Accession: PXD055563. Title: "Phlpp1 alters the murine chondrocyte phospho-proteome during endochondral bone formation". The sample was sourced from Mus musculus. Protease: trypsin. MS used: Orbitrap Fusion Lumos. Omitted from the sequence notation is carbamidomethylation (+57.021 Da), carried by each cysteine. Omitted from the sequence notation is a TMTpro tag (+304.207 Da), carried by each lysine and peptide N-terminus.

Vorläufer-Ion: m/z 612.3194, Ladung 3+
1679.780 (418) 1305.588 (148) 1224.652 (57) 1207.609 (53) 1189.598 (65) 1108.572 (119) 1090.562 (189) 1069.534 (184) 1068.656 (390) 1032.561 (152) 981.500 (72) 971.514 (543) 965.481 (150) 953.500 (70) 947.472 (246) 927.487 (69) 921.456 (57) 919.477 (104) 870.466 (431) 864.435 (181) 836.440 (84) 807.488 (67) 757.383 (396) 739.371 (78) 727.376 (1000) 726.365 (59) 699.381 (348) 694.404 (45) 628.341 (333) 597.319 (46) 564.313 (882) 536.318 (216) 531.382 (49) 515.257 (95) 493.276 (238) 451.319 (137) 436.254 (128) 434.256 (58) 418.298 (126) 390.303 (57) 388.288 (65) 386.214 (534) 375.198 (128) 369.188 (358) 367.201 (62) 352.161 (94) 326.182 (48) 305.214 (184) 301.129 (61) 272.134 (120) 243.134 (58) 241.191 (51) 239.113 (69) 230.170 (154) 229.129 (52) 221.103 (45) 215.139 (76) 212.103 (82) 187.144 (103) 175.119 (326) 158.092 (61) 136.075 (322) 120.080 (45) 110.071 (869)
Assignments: 175.119 is y1 +R | 386.214 is y3 +PN | 515.257 is y4 +E | 628.341 is y5 +L | 757.383 is y6 +E | 870.466 is y7 +I | 971.514 is y8 +T | 1108.572 is y9 +H | 436.254 is b1 +M | 493.276 is b2 +G | 564.313 is b3 +A | 727.376 is b4 +Y | 864.435 is b5 +H | 965.481 is b6 +T | 1207.609 is b8 +IE | 158.092 is y1-NH3 | 272.134 is y2-NH3 | 369.188 is y3-NH3 | 739.371 is y6-H2O | 953.500 is y8-H2O | 1090.562 is y9-H2O | 947.472 is b6-H2O | 1189.598 is b8-H2O | 536.318 is a3 | 699.381 is a4 | 836.440 is a5 | 187.144 is internal-TI-CO | 212.103 is internal-PN | 215.139 is internal-TI | 221.103 is internal-HT-H2O | 239.113 is internal-HT | 243.134 is internal-IE | 301.129 is internal-YH | 110.071 is imm(H) | 136.075 is imm(Y) | 305.214 is tag ion
Putative IDs:
1. MGAYHTIELEPNR (0.99)
Formula: C74[13C]7H128N20[15N]2O24S
Calculated monoisotopic mass: 1833.9368 Da
Mass error: -0.2 ppm
Explained intensity: 75%
Cleavages seen: 11 of 12
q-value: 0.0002
Source protein: Protein pelota homolog (Pelo, Q80X73)
Organism: Mus musculus
Order not fixed by the main ion series: P11-N12